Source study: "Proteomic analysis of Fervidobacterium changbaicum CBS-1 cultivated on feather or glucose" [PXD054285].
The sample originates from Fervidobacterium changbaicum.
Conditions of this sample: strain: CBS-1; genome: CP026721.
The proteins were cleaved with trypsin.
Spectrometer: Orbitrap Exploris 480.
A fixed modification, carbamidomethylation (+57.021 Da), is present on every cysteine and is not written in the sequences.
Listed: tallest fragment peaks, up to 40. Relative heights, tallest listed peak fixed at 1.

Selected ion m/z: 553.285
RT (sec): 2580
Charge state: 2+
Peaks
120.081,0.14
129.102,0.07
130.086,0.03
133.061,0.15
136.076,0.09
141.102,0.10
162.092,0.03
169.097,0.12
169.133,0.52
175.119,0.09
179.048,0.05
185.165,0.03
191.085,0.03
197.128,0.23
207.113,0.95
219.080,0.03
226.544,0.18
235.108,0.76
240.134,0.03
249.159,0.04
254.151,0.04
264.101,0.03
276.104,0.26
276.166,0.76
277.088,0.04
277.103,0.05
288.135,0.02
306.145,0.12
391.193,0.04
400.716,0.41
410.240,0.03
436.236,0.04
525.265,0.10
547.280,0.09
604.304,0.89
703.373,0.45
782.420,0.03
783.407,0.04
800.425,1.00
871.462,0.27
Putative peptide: SFAPVGGVDTR
Est. probability: 99%
Elemental formula: C48H76N14O16
Share of listed intensity explained: 86%
Bond coverage: 8 of 10
Protein match: M42 family peptidase (CBS1_04250, A0ABX5QRI4)
Neutral mass: 1104.555 Da
Cleavage: one end was not made by the enzyme
Residues the ladder does not order: S1-F2, G7-V8
Annotated peaks: {"120.08": "immonium F", "141.10": "AP-CO internal", "169.10": "AP internal", "169.13": "PV-CO internal", "175.12": "y1", "197.13": "PV internal", "207.11": "a2", "235.11": "b2", "254.15": "PVG internal", "276.17": "y2", "288.14": "b3-H2O", "306.15": "b3", "391.19": "y3", "400.72": "y8 2+", "410.24": "PVGGV internal", "436.24": "y9 2+", "525.27": "PVGGVD internal", "547.28": "y5", "604.30": "y6", "703.37": "y7", "782.42": "y8-H2O", "800.43": "y8", "871.46": "y9"}